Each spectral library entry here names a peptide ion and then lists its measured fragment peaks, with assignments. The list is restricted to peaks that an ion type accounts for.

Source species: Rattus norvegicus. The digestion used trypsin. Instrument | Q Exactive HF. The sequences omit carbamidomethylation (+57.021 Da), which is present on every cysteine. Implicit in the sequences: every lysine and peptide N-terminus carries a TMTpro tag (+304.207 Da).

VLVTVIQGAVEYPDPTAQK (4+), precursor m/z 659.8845
136.076	86	Imm-Y
171.113	12	int. AV
213.087	20	int. PD
242.150	10	int. IQ
357.177	10	int. GAVE
404.283	21	b1
451.320	64	y1
517.367	32	b2
561.368	10	y2-H2O
562.351	20	y2-NH3
579.379	47	y2
616.435	42	b3
650.416	40	y3
699.472	100	b4-H2O
717.483	87	b4
798.541	70	b5-H2O
816.551	84	b5
830.502	10	y5-H2O
848.516	83	y5
929.635	45	b6
963.543	10	y6
1042.584	15	y7-H2O
1060.596	48	y7
1114.715	36	b8
1185.753	10	b9
1223.659	16	y8
Confidence in the match: secure

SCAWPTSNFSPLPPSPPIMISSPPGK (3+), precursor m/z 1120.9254
120.081	7	Imm-F
272.124	9	int. SSP
282.145	11	int. PPS
451.320	10	y1
605.394	19	y3
623.314	18	b3
702.447	72	y4
781.398	16	a4
789.479	13	y5
809.393	65	b4
876.510	17	y6
1208.569	8	b8
1355.637	14	b9
1424.658	7	b10-H2O
1427.825	47	y11
1442.669	17	b10
1652.806	17	b12
1708.961	100	y14
Confidence in the match: secure

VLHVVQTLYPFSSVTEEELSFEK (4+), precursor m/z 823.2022
120.081	11	Imm-F
136.076	4	Imm-Y
231.097	7	int. TE
241.082	4	int. EE-H2O
259.092	7	int. EE
314.150	4	int. PFS-H2O
332.160	5	int. PFS
360.140	5	int. TEE
451.320	29	y1
517.367	5	b2
562.351	4	y2-H2O
580.362	35	y2
654.426	19	b3
727.431	20	y3
753.494	20	b4
796.452	4	y4-H2O
814.463	36	y4
852.562	17	b5
927.547	8	y5
980.622	21	b6
1063.658	42	b7-H2O
1081.669	30	b7
1166.757	10	a8
1176.742	39	b8-H2O
1194.753	43	b8
1329.822	14	a9
1357.816	100	b9
1454.868	4	b10
1601.938	12	b11
1670.958	7	b12-H2O
1688.969	8	b12
1757.991	19	b13-H2O
1857.060	8	b14-H2O
1958.107	7	b15-H2O
1976.118	6	b15
Confidence in the match: secure

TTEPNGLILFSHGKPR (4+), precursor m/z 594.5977
212.103	14	int. PN
269.124	12	int. PNG
406.262	12	b1
489.299	12	b2-H2O
507.310	18	b2
608.357	14	a3
618.342	8	b3-H2O
636.352	88	b3
761.495	11	y4
886.454	7	b6-H2O
898.554	13	y5
904.469	42	b6
985.586	29	y6
1000.528	10	b7-NH3
1017.554	10	b7
1132.653	61	y7
1245.739	100	y8
1358.823	78	y9
1471.908	11	y10
1528.928	26	y11
1642.971	18	y12
1722.998	8	y13-NH3
1740.022	7	y13
Confidence in the match: secure